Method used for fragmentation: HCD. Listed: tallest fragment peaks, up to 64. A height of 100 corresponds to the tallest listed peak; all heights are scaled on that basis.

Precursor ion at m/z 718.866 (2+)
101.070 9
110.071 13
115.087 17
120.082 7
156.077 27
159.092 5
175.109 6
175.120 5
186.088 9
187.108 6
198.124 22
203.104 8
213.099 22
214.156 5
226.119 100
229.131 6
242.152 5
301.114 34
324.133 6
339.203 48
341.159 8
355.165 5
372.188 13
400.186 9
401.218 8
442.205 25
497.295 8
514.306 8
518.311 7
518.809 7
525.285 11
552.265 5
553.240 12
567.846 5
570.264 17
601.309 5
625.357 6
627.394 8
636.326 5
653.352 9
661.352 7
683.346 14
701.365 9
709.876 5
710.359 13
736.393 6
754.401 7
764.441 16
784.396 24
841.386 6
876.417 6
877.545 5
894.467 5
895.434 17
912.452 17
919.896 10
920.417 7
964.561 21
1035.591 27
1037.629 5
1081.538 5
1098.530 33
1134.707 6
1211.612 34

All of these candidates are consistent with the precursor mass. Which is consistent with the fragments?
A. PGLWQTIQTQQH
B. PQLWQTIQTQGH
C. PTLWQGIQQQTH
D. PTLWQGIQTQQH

Best fit: B

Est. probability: 99%
Identified fragments: 156.077 y1 | 213.099 y2 | 341.159 y3 | 442.205 y4 | 570.264 y5 | 683.346 y6 | 784.396 y7 | 912.452 y8 | 1098.530 y9 | 1211.612 y10 | 226.119 b2 | 339.203 b3 | 525.285 b4 | 653.352 b5 | 754.401 b6 | 324.133 y3-NH3 | 553.240 y5-NH3 | 895.434 y8-NH3 | 636.326 b5-NH3 | 198.124 a2 | 709.876 p-H2O++ | 710.359 p-NH3++ | 186.088 int(QG) | 214.156 int(QL-CO) | 242.152 int(QL) | 101.070 imm Q | 110.071 imm H | 159.092 imm W